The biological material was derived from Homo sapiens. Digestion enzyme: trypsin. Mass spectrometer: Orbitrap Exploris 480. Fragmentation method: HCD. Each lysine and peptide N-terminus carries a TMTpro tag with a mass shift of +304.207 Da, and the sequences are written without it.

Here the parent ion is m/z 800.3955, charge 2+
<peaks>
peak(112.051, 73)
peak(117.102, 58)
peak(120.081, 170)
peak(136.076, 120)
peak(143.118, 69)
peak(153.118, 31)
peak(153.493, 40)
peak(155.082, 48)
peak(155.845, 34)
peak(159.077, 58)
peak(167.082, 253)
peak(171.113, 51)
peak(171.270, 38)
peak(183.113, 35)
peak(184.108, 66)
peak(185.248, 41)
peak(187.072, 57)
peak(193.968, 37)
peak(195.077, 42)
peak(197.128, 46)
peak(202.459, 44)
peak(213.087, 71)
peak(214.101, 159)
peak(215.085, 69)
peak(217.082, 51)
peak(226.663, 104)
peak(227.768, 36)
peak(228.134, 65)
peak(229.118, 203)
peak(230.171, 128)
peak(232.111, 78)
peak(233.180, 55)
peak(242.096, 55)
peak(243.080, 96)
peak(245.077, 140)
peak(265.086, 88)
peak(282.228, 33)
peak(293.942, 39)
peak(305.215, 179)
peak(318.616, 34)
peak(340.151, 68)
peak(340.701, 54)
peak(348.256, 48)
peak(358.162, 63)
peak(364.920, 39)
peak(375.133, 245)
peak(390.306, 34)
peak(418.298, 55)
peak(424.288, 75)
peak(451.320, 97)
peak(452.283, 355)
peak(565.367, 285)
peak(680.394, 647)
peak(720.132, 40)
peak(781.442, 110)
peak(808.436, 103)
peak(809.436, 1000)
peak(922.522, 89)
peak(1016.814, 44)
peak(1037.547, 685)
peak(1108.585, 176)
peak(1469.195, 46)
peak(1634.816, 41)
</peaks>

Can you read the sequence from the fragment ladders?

For precursor m/z 800.3955 and charge 2+: neutral mass 1598.776 Da.

The b series is read from the N-terminus and starts from a proton (1.007):
b1 452.283: +451.276 = F with the terminal +304.21
b2 565.367: +113.084 = L/I
b3 680.394: +115.027 = D
b4 809.436: +129.042 = E
b5 922.522: +113.086 = L/I
b6 1037.547: +115.025 = D
b7 1108.585: +71.038 = A
From the last b ion to the whole peptide (MH+, less water): 473.19 = an unresolved gap

These steps get as far as FLDELDA[473.19], leaving the gaps open. I and L are not distinguished.

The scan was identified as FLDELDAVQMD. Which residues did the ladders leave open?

VQMD accounts for the 473.19 gap (calc. 473.194).
Total: 1598.782 Da calculated, 1598.776 Da from the precursor.

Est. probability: 0.99
Peaks accounted for:
- b4, 809.436
- b6, 1037.547
- b3, 680.394
- b1, 452.283
- b2, 565.367
- y3-H2O, 375.133
- int. LD, 229.118
- intact tag, 305.215
- b7, 1108.585
- imm F, 120.081
- int. DE, 245.077
- a4, 781.442
- b5, 922.522
- y2, 265.086
- a1, 424.288
- int. AV-CO, 143.118
- int. LDE-H2O, 340.151
- int. VQ, 228.134
- int. LDE, 358.162
- int. DA-CO, 159.077
- int. DA, 187.072
- int. DE-CO, 217.082
- int. AV, 171.113